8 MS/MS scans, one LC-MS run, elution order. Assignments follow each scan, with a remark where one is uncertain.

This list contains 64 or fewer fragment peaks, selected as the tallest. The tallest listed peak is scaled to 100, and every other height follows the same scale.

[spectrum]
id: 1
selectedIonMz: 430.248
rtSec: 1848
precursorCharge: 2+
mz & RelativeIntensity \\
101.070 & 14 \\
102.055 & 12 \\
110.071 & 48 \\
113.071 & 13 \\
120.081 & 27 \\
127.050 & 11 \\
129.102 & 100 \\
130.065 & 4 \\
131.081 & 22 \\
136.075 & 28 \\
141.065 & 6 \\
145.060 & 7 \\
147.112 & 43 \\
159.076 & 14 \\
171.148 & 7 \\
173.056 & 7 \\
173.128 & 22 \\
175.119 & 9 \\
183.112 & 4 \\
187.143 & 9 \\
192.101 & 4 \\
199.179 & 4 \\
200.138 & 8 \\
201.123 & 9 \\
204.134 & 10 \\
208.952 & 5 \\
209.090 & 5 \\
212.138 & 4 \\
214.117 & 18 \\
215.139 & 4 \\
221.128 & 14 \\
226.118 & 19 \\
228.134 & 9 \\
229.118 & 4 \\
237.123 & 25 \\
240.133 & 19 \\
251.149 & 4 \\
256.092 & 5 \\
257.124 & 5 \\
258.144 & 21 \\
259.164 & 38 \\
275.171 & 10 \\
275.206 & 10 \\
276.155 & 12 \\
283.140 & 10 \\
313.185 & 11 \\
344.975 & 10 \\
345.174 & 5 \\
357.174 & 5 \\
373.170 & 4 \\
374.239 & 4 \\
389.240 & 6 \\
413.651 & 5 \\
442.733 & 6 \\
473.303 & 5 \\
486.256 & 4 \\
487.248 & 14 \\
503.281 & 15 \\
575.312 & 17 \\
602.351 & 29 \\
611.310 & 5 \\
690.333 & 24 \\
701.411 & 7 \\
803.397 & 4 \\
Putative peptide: GTVVNIEK 95%
PTMs: none | Share of listed intensity explained: 38% | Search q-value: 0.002 | From protein: Cell division protein FtsA (ftsA, A0AA87NKH5) | Position in protein: 44-51
Annotation: 102.06 Imm-E | 129.10 y(1)-H2O | 131.08 a(2) | 141.07 b(2)-H2O | 147.11 y(1) | 159.08 b(2) | 240.13 b(3)-H2O | 258.14 b(3) | 276.16 y(2) | 313.19 internal VVN | 357.17 internal NIE | 389.24 y(3) | 486.26 y(4)-NH3 | 503.28 y(4) | 602.35 y(5) | 701.41 y(6)

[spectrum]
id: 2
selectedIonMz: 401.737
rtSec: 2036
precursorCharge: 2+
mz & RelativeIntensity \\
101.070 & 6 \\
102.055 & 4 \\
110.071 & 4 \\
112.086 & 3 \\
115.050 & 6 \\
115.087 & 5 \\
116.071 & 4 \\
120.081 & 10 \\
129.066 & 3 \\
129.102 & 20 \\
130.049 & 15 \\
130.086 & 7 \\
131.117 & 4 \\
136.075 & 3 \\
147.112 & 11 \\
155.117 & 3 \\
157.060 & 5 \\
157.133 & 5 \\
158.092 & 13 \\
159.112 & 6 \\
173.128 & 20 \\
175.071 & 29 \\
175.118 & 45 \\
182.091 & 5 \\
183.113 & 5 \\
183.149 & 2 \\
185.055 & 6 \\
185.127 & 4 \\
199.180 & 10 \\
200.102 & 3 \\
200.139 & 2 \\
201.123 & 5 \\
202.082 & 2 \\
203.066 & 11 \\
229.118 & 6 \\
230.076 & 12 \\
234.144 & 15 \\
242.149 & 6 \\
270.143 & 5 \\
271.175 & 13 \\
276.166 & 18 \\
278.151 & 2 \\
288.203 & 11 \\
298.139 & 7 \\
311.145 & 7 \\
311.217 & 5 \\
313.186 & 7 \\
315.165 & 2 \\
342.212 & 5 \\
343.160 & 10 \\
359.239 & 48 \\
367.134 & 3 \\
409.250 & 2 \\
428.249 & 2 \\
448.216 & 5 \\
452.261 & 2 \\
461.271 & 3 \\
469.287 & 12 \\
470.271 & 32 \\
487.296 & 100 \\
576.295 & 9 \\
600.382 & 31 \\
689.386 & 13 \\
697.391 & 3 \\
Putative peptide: ILDNISK 80%
Annotation: 129.10 y(1)-H2O | 130.09 y(1)-NH3 | 147.11 y(1) | 199.18 a(2) | 234.14 y(2) | 461.27 y(4) | 576.30 y(5) | 689.39 y(6)

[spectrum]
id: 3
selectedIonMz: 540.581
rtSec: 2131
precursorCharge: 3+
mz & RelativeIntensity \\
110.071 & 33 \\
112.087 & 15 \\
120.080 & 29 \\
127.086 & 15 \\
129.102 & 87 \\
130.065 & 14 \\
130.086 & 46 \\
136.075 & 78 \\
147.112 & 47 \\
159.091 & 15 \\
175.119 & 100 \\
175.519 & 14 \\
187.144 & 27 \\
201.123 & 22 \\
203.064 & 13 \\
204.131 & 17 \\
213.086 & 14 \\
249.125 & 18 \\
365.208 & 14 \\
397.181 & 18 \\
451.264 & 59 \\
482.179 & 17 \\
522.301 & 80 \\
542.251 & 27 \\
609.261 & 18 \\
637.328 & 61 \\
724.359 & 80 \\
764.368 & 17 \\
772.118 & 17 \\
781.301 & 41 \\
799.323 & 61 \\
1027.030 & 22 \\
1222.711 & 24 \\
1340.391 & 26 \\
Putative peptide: EERPDDGPSDAYLR 90%
PTMs: none | Share of listed intensity explained: 54% | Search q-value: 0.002 | From protein: Guanylate cyclase domain-containing protein (HMPREF9195_02277, A0AA87NST4) | Position in protein: 866-879
Annotation: 112.09 Imm-R-NH3 | 136.08 Imm-Y | 175.12 y(1) | 203.06 internal SD | 213.09 internal PD | 397.18 b(3)-H2O | 451.26 y(3) | 522.30 y(4) | 609.26 b(5)-H2O | 637.33 y(5) | 724.36 y(6) | 781.30 b(7)-H2O | 799.32 b(7)

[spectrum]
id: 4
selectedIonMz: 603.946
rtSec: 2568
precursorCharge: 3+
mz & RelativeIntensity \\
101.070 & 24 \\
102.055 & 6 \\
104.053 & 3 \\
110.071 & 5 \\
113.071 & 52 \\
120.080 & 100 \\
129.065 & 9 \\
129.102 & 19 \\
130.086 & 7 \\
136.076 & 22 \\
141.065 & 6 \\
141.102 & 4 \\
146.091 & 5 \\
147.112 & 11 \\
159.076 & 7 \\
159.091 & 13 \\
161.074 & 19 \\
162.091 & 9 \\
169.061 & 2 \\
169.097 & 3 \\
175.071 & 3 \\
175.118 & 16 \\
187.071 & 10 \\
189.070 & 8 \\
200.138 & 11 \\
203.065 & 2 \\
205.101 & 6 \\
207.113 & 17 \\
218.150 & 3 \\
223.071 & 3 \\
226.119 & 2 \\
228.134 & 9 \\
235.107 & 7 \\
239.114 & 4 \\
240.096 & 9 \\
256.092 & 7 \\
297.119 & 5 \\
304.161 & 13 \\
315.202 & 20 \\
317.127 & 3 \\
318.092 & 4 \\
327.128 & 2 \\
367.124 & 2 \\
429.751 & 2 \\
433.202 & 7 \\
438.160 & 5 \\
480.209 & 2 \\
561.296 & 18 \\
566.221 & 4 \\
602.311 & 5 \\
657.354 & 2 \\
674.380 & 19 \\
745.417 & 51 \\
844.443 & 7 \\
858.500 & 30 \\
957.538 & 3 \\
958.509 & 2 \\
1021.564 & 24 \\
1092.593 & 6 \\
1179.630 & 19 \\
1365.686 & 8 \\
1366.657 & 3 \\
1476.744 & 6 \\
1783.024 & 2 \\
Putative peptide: FSSDDDWINKGTEPAK 90%
PTMs: none | Share of listed intensity explained: 32% | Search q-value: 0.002 | From protein: Deacetylase PdaC domain-containing protein (HMPREF9195_01184, A0AA87NS56) | Position in protein: 170-185
Annotation: 102.06 Imm-E | 120.08 Imm-F | 129.10 y(1)-H2O | 130.09 y(1)-NH3 | 147.11 y(1) | 159.09 Imm-W | 200.14 y(2)-H2O | 207.11 a(2) | 218.15 y(2) | 235.11 b(2) | 315.20 y(3) | 318.09 internal SDD | 602.31 y(6) | 844.44 y(8) | 957.54 y(9)
Looks chimeric with: GMQQGESAYLALKEER/3 at m/z 603.96, with 175.12 y(1) | 189.07 b(2) | 304.16 y(2) | 317.13 b(3) | 433.20 y(3) | 561.30 y(4) | 674.38 y(5) | 745.42 y(6) | 858.50 y(7) | 1021.56 y(8) | 1179.63 y(10)

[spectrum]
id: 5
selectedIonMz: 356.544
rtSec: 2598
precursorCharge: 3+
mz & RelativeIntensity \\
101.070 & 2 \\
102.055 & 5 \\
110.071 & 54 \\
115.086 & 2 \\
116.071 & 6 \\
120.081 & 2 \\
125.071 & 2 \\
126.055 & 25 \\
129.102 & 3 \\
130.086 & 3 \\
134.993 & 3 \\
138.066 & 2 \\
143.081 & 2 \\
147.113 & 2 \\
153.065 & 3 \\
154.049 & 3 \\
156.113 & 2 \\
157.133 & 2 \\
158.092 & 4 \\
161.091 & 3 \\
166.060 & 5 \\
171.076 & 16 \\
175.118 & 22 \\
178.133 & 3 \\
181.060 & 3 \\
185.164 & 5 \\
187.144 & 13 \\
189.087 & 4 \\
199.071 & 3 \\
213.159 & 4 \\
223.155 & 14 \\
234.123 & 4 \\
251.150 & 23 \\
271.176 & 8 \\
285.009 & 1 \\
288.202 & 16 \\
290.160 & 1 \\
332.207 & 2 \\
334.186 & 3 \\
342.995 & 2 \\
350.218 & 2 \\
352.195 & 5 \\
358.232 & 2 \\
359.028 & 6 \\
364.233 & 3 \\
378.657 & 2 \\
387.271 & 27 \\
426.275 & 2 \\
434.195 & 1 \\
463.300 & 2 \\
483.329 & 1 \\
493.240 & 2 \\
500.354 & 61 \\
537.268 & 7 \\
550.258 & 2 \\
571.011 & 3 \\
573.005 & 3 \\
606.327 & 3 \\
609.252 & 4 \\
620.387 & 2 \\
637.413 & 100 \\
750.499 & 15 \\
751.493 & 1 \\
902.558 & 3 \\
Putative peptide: unknown

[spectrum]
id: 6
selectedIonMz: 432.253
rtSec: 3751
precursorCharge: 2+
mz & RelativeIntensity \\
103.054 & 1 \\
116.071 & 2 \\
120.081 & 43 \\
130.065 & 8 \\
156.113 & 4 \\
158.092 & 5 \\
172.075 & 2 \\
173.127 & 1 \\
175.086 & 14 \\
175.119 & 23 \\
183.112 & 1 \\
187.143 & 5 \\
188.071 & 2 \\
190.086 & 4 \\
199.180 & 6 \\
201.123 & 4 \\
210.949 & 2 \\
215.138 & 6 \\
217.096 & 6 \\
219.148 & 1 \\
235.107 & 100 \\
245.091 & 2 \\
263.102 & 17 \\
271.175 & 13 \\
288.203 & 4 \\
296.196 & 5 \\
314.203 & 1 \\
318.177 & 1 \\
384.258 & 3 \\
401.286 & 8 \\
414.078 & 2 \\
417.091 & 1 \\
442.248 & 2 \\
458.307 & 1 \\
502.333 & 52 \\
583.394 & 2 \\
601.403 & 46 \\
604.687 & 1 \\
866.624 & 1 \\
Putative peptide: DFVTLLR 90%
PTMs: none | Share of listed intensity explained: 83%
Annotation: 120.08 Imm-F | 158.09 y(1)-NH3 | 173.13 internal VT-CO | 175.12 y(1) | 183.11 internal VT-H2O | 187.14 internal TL-CO | 201.12 internal VT | 215.14 internal TL | 235.11 a(2) | 245.09 b(2)-H2O | 263.10 b(2) | 271.18 y(2)-NH3 | 288.20 y(2) | 384.26 y(3)-NH3 | 401.29 y(3) | 502.33 y(4) | 583.39 y(5)-H2O | 601.40 y(5)

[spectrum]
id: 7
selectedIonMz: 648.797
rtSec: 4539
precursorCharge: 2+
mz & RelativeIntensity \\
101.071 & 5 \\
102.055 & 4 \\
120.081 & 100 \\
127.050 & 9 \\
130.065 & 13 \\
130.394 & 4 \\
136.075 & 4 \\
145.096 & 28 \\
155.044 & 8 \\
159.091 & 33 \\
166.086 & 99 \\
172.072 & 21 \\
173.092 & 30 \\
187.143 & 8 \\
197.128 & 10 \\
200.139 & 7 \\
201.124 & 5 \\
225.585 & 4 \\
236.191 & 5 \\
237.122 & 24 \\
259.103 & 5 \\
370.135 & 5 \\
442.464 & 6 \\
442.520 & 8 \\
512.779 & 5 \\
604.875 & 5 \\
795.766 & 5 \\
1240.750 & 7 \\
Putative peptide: no confident match

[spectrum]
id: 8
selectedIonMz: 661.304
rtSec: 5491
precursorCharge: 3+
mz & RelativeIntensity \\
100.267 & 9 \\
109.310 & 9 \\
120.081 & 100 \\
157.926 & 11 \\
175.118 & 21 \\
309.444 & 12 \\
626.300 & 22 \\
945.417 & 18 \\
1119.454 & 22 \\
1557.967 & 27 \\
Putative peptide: unassigned

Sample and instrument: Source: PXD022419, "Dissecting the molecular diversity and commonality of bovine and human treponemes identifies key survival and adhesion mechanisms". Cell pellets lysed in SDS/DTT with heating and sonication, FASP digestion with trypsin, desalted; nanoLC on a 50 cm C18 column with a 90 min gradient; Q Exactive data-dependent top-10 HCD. Recorded for this sample: material: cell pellet. Digested with trypsin. MS/MS acquired on Q Exactive.